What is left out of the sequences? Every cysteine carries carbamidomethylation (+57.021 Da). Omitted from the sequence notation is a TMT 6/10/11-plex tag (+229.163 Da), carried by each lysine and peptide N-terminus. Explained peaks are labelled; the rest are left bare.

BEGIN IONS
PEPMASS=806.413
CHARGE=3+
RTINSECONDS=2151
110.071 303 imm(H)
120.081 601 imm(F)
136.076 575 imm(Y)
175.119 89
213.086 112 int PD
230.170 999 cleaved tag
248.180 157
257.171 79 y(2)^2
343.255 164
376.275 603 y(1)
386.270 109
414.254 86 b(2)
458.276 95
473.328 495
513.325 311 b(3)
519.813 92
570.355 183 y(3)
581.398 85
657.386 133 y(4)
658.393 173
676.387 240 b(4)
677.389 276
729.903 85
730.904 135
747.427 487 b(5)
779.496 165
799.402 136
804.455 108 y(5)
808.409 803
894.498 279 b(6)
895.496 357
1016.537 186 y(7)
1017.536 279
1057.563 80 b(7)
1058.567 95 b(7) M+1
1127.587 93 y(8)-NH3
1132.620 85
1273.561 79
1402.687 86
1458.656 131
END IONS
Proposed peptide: PSVYAFYSEQPDFSGHK - firm
Elemental formula: C107[13C]8H163N23[15N]2O32 | Bonds covered: 12 of 16 | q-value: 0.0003 | Species: Homo sapiens | Observed mass: 2416.217 Da

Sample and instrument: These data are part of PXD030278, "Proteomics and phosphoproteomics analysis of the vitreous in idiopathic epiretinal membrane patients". The material is from Homo sapiens. Sample details: material: vitreous humor. Enzyme: trypsin. How were the spectra acquired? On Orbitrap Exploris 480, using HCD.